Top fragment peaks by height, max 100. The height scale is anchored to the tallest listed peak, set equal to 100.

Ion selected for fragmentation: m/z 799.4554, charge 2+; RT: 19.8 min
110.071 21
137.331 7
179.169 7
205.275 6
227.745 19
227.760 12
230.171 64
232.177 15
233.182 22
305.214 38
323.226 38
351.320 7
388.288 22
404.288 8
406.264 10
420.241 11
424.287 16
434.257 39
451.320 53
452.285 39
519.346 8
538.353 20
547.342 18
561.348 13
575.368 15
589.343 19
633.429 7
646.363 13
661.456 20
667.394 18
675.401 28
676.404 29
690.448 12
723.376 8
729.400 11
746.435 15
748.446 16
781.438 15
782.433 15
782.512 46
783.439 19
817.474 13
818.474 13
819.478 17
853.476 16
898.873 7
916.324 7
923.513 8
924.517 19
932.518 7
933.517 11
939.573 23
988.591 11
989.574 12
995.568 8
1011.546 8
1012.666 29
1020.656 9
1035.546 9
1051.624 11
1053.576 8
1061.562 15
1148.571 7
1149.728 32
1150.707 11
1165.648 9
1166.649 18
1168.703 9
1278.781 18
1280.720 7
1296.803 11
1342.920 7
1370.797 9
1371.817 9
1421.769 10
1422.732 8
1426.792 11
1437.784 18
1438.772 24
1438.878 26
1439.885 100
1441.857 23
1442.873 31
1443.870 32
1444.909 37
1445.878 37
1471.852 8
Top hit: [TMTpro]-ELQAANESK[TMTpro] (secure, 99%)
Theoretical neutral mass: 1596.8968 Da
Matched intensity: 19%
Taxon: Homo sapiens
Interpreted peaks:
tag ion: 305.214
a(1): 406.264
b(1): 434.257
y(1): 451.320
a(2): 519.346
y(2): 538.353
b(2): 547.342
y(3): 667.394
b(3): 675.401
b(4): 746.435
y(4): 781.438
b(5): 817.474
b(5) 13C: 818.474
y(6): 923.513

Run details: Sample origin: Homo sapiens. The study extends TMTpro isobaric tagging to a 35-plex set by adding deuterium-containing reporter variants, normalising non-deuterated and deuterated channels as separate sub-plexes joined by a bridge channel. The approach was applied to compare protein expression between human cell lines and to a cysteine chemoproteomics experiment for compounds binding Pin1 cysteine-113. Recorded for this sample: material: cells. Enzyme: trypsin. Ions fragmented via HCD.